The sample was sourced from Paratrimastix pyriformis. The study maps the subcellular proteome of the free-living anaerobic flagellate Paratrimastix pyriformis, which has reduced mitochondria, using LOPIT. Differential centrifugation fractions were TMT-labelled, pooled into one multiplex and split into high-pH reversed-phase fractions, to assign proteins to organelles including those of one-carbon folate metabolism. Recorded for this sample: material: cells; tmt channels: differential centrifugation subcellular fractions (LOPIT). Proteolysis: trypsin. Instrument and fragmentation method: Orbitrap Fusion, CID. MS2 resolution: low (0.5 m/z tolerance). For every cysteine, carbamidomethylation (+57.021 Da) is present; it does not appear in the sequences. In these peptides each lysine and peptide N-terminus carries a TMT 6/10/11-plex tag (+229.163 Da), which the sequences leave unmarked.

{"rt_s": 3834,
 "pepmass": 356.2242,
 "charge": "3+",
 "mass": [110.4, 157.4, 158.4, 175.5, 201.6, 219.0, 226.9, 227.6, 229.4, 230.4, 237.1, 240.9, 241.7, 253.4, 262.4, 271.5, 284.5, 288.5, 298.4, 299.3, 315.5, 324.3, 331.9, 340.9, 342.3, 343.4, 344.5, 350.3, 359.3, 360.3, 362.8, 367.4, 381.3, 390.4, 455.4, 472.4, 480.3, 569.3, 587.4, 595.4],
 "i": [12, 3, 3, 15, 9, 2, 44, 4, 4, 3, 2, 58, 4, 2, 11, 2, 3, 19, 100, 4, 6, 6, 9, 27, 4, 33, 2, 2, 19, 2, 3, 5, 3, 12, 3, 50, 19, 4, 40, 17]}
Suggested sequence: HLVAELR
How sure: 40%
Alternatives: LHGELLR (20%)
More than one peptide fits the precursor and some of the fragments.
What each peak is for the leading candidate:
| m/z | ion |
|---|---|
| 110.4 | Imm-H |
| 240.9 | b2 2+ |
| 288.5 | y2 |
| 367.4 | b1 |
| 390.4 | b5 2+ |
| 480.3 | b2 |
| 587.4 | y5 |